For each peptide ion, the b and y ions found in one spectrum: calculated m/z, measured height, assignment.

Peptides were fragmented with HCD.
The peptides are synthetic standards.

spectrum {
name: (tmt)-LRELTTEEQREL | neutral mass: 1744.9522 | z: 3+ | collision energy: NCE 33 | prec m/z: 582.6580
(904.437 4) <y7>
(803.389 4) <y6>
(674.347 9) <y5>
(665.364 9) <b9^2>
(601.335 35) <b8^2>
(545.304 100) <y4>
(536.814 17) <b7^2>
(421.768 4) <b5^2>
(314.703 4) <b3^2>
(250.181 4) <b2^2>
(132.102 4) <y1>
}

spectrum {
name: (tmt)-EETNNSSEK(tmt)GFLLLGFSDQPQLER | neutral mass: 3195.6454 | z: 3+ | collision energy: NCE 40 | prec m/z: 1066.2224
(1719.906 5) <y15>
(1515.817 7) <y13>
(1402.733 19) <y12>
(1289.648 30) <y11>
(1214.126 6) <b18^2>
(1176.564 43) <y10>
(1120.496 18) <b8>
(1119.543 11) <y9>
(1039.562 9) <b15^2>
(1039.086 6) <y16^2>
(1011.051 8) <b14^2>
(991.453 7) <b7>
(972.474 13) <y8>
(954.509 21) <b13^2>
(904.421 11) <b6>
(897.967 45) <b12^2>
(841.425 46) <b11^2>
(817.389 18) <b5>
(770.416 100) <y6>
(767.891 26) <b10^2>
(739.380 16) <b9^2>
(703.346 15) <b4>
(642.357 36) <y5>
(589.303 12) <b3>
(488.255 28) <b2>
(417.246 6) <y3>
(359.213 36) <b1>
(304.162 6) <y2>
(175.119 52) <y1>
}

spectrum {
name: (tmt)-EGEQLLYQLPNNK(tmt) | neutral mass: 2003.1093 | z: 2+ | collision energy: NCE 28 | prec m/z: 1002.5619
(1645.911 4) <y12>
(1628.848 2) <b12>
(1514.805 3) <b11>
(1459.847 5) <y10>
(1331.788 5) <y9>
(1303.710 44) <b9>
(1218.704 12) <y8>
(1190.625 33) <b8>
(1105.620 28) <y7>
(1062.567 23) <b7>
(942.557 20) <y6>
(899.504 36) <b6>
(814.498 26) <y5>
(786.419 26) <b5>
(701.414 100) <y4>
(673.335 16) <b4>
(604.362 3) <y3>
(545.277 15) <b3>
(490.319 7) <y2>
(416.234 2) <b2>
(376.276 12) <y1>
(359.213 11) <b1>
}

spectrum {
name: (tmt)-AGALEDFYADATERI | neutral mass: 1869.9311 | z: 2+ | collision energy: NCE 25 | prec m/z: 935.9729
(1282.615 39) <b10>
(1200.553 7) <y10>
(1167.588 7) <b9>
(1085.526 42) <y9>
(938.458 4) <y8>
(933.488 9) <b7>
(870.426 24) <b14^2>
(786.419 68) <b6>
(775.394 6) <y7>
(704.357 5) <y6>
(671.393 16) <b5>
(589.330 100) <y5>
(542.350 18) <b4>
(518.293 4) <y4>
(429.266 12) <b3>
(358.229 4) <b2>
(301.207 18) <b1>
(288.203 11) <y2>
}